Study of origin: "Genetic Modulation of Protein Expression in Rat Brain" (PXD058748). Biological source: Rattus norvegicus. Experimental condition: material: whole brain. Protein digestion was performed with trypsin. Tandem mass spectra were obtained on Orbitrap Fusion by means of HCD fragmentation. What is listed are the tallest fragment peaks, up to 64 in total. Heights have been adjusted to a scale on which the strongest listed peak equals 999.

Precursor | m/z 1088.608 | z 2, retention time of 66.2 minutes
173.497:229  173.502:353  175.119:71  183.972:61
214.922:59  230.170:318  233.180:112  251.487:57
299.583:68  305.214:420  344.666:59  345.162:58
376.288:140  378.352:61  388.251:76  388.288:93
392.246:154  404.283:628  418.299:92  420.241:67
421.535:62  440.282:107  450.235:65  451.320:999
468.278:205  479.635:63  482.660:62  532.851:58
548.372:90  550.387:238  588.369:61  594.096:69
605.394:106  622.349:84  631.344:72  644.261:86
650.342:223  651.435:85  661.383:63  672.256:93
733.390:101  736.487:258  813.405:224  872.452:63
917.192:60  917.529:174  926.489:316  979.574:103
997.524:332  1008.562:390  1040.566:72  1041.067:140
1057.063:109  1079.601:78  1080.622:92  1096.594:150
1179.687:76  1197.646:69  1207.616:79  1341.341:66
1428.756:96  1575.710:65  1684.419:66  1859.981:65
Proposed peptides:
  (tmtpro)-SSGNYLAVTGADSVVK(tmtpro) (99%)
Calculated monoisotopic mass: 2175.2032 Da; Share of listed intensity explained: 41%; Bond coverage: 10 of 15; Neutral mass: 2175.201 Da
Fragment ions:
305.21 → whole tag
392.25 → b1
451.32 → y1
550.39 → y2
622.35 → a4
650.34 → b4
736.49 → y4
813.41 → b5
926.49 → b6
979.57 → y7
997.52 → b7
1079.60 → prec-H2O++
1080.62 → y8
1096.59 → b8
1179.69 → y9
1197.65 → b9